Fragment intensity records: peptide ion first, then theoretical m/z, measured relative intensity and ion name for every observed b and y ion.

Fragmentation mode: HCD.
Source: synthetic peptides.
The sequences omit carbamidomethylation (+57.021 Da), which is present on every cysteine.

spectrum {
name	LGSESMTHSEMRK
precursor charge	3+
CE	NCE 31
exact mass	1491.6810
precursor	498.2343
147.113/2.0 "y(1)+"
171.113/14.0 "b(2)+"
258.145/2.0 "b(3)+"
394.198/6.0 "y(6)++"
434.254/7.0 "y(3)+"
444.721/6.0 "y(7)++"
510.242/6.0 "y(8)++"
553.758/27.0 "y(9)++"
563.297/4.0 "y(4)+"
618.279/10.0 "y(10)++"
650.329/18.0 "y(5)+"
661.795/37.0 "y(11)++"
690.306/100.0 "y(12)++"
787.388/18.0 "y(6)+"
888.436/17.0 "y(7)+"
1019.476/4.0 "y(8)+"
1106.508/5.0 "y(9)+"
}

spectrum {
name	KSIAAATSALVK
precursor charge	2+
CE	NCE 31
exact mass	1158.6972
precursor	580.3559
147.113/88.7 "y(1)+"
216.134/24.5 "b(2)+"
246.181/37.7 "y(2)+"
329.218/20.8 "b(3)+"
359.265/11.3 "y(3)+"
400.255/17.0 "b(4)+"
401.227/5.7 "b(9)++"
430.302/7.6 "y(4)+"
517.334/13.2 "y(5)+"
542.330/11.3 "b(6)+"
618.382/20.8 "y(6)+"
643.377/5.7 "b(7)+"
689.419/41.5 "y(7)+"
760.456/71.7 "y(8)+"
801.446/32.1 "b(9)+"
831.493/90.6 "y(9)+"
914.531/41.5 "b(10)+"
944.578/68.0 "y(10)+"
1013.599/34.0 "b(11)+"
1031.609/100.0 "y(11)+"
}

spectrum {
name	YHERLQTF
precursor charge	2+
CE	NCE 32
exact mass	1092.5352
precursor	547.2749
166.086/17.0 "y(1)+"
267.134/17.0 "y(2)+"
293.640/3.0 "b(4)++"
301.130/53.0 "b(2)+"
350.182/2.0 "b(5)++"
414.212/31.0 "b(6)++"
430.172/6.0 "b(3)+"
464.735/14.0 "b(7)++"
465.743/100.0 "y(7)++"
586.273/8.0 "b(4)+"
664.378/19.0 "y(5)+"
699.357/6.0 "b(5)+"
793.420/91.0 "y(6)+"
827.416/21.0 "b(6)+"
928.464/3.0 "b(7)+"
930.479/13.0 "y(7)+"
}

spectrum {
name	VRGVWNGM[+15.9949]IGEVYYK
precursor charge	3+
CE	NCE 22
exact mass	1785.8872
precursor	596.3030
147.113/9.4 "y(1)+"
310.176/9.4 "y(2)+"
356.698/3.1 "b(6)++"
385.209/15.6 "b(7)++"
412.267/6.2 "b(4)+"
436.232/15.6 "y(7)++"
458.727/40.6 "b(8)++"
473.239/15.6 "y(3)+"
509.749/9.4 "y(8)++"
515.269/9.4 "b(9)++"
538.260/6.2 "y(9)++"
572.308/12.5 "y(4)+"
598.346/6.2 "b(5)+"
608.301/6.2 "b(11)++"
701.350/12.5 "y(5)+"
712.389/18.8 "b(6)+"
758.372/100.0 "y(6)+"
769.410/21.9 "b(7)+"
820.898/3.1 "b(14)++"
871.456/46.9 "y(7)+"
916.446/25.0 "b(8)+"
1018.491/3.1 "y(8)+"
1075.513/3.1 "y(9)+"
}

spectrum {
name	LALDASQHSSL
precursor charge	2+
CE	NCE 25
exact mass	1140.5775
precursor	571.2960
132.102/5.0 "y(1)+"
185.128/100.0 "b(2)+"
219.134/6.0 "y(2)+"
298.213/19.0 "b(3)+"
306.166/2.0 "y(3)+"
365.180/1.0 "y(7)++"
413.239/18.0 "b(4)+"
418.717/1.0 "b(8)++"
443.225/13.0 "y(4)+"
462.233/4.0 "b(9)++"
479.235/61.0 "y(9)++"
484.277/6.0 "b(5)+"
505.749/13.0 "b(10)++"
514.754/8.0 "y(10)++"
571.283/88.0 "y(5)+"
658.315/27.0 "y(6)+"
729.353/34.0 "y(7)+"
836.426/3.0 "b(8)+"
844.380/60.0 "y(8)+"
923.458/3.0 "b(9)+"
957.464/61.0 "y(9)+"
1010.490/4.0 "b(10)+"
1028.501/21.0 "y(10)+"
}

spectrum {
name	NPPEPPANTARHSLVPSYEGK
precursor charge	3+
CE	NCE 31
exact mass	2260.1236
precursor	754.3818
147.113/7.0 "y(1)+"
204.134/18.0 "y(2)+"
212.103/14.0 "b(2)+"
309.156/5.0 "b(3)+"
333.177/5.0 "y(3)+"
438.198/5.0 "b(4)+"
496.240/6.0 "y(4)+"
583.272/4.0 "y(5)+"
672.357/2.0 "y(12)++"
680.325/54.0 "y(6)+"
685.334/2.0 "b(13)++"
722.881/3.0 "y(13)++"
779.393/6.0 "y(7)+"
815.421/4.0 "y(15)++"
863.947/19.0 "y(16)++"
912.474/100.0 "y(17)++"
976.995/5.0 "y(18)++"
1025.521/28.0 "y(19)++"
1343.707/2.0 "y(12)+"
1726.887/2.0 "y(16)+"
}

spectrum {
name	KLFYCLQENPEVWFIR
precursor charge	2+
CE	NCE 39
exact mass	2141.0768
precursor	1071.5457
175.119/74.5 "y(1)+"
242.186/20.4 "b(2)+"
288.203/13.3 "y(2)+"
389.255/23.5 "b(3)+"
435.271/28.6 "y(3)+"
552.318/8.2 "b(4)+"
621.351/26.5 "y(4)+"
712.349/14.3 "b(5)+"
720.419/48.0 "y(5)+"
946.515/100.0 "y(7)+"
1060.557/52.0 "y(8)+"
1189.600/49.0 "y(9)+"
1196.577/8.2 "b(9)+"
1317.659/55.1 "y(10)+"
1430.743/50.0 "y(11)+"
1590.773/30.6 "y(12)+"
1753.837/27.6 "y(13)+"
1900.905/12.2 "y(14)+"
}

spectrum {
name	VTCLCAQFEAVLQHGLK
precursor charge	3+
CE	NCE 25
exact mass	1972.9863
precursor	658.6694
201.123/14.0 "b(2)+"
361.154/6.0 "b(3)+"
397.748/2.0 "y(7)++"
433.266/2.0 "y(8)++"
454.277/4.0 "y(4)+"
474.238/3.0 "b(4)+"
571.322/3.0 "y(10)++"
582.336/4.0 "y(5)+"
635.351/2.0 "y(11)++"
670.870/12.0 "y(12)++"
695.420/8.0 "y(6)+"
750.885/48.0 "y(13)++"
794.488/5.0 "y(7)+"
807.427/40.0 "y(14)++"
833.364/3.0 "b(7)+"
865.525/9.0 "y(8)+"
887.442/100.0 "y(15)++"
937.966/28.0 "y(16)++"
994.568/5.0 "y(9)+"
1141.636/7.0 "y(10)+"
1269.695/2.0 "y(11)+"
1340.732/3.0 "y(12)+"
}

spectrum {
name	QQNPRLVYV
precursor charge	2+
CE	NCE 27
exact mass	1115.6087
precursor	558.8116
118.086/19.0 "y(1)+"
257.124/22.8 "b(2)+"
281.150/100.0 "y(2)+"
369.206/2.5 "b(6)++"
371.167/10.1 "b(3)+"
418.741/13.9 "b(7)++"
494.782/1.3 "y(8)++"
500.272/17.7 "b(8)++"
624.321/1.3 "b(5)+"
649.403/3.8 "y(5)+"
737.405/6.3 "b(6)+"
746.456/50.6 "y(6)+"
836.474/46.8 "b(7)+"
860.499/68.4 "y(7)+"
988.557/6.3 "y(8)+"
999.537/16.5 "b(8)+"
}

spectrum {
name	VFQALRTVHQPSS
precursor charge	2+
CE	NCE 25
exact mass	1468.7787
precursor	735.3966
193.082/5.0 "y(2)+"
247.144/3.0 "b(2)+"
290.135/71.0 "y(3)+"
375.203/3.0 "b(3)+"
418.193/15.0 "y(4)+"
446.240/2.0 "b(4)+"
526.804/16.0 "b(9)++"
555.252/11.0 "y(5)+"
590.833/100.0 "b(10)++"
612.328/9.0 "y(11)++"
639.359/5.0 "b(11)++"
654.321/1.0 "y(6)+"
682.875/16.0 "b(12)++"
685.862/4.0 "y(12)++"
715.425/3.0 "b(6)+"
755.368/2.0 "y(7)+"
816.473/2.0 "b(7)+"
911.469/3.0 "y(8)+"
915.541/14.0 "b(8)+"
1024.553/3.0 "y(9)+"
1052.600/29.0 "b(9)+"
1095.591/3.0 "y(10)+"
1180.659/54.0 "b(10)+"
1223.649/2.0 "y(11)+"
}

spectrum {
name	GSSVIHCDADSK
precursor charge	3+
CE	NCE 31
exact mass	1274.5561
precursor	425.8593
145.061/22.0 "b(2)+"
147.113/27.0 "y(1)+"
234.145/100.0 "y(2)+"
331.161/3.0 "b(4)+"
349.172/6.0 "y(3)+"
416.666/61.0 "y(7)++"
420.209/13.0 "y(4)+"
464.203/3.0 "b(9)++"
473.208/45.0 "y(8)++"
522.743/10.0 "y(9)++"
535.236/13.0 "y(5)+"
566.259/20.0 "y(10)++"
695.266/49.0 "y(6)+"
832.325/33.0 "y(7)+"
945.409/9.0 "y(8)+"
}